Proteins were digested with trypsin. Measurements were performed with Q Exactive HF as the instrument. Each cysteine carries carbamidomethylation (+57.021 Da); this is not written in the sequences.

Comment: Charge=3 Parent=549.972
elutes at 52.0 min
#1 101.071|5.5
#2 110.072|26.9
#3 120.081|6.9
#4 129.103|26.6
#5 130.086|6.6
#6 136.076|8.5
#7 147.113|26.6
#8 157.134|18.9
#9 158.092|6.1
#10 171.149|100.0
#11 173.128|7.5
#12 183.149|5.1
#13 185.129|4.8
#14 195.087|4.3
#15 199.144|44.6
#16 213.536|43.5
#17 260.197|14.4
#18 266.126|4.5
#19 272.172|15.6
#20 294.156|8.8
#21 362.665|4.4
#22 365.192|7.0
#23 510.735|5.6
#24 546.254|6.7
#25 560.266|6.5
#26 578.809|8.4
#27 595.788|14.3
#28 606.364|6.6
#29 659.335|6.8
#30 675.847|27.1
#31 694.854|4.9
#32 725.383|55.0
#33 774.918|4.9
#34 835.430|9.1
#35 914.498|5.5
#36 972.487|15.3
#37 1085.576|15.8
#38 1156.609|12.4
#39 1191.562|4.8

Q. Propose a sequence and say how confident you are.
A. VVVGHALHNDFQALK 99%

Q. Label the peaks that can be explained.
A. imm Q at 101.071 | imm H at 110.072 | imm F at 120.081 | y1-H2O at 129.103 | y1-NH3 at 130.086 | y1 at 147.113 | AL-CO internal at 157.134 | a2 at 171.149 | AL internal at 185.129 | GH internal at 195.087 | b2 at 199.144 | y2 at 260.197 | GHA internal at 266.126 | VGH internal at 294.156 | LHN internal at 365.192 | y10 2+ at 578.809 | y5 at 606.364 | b12 2+ at 659.335 | y12 2+ at 675.847 | b13 2+ at 694.854 | y13 2+ at 725.383 | y14 2+ at 774.918 | y7 at 835.430 | y8 at 972.487 | y9 at 1085.576 | y10 at 1156.609

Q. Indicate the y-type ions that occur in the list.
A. y1, y2, y5, y7, y8, y9, y10, y12, y13 and y14.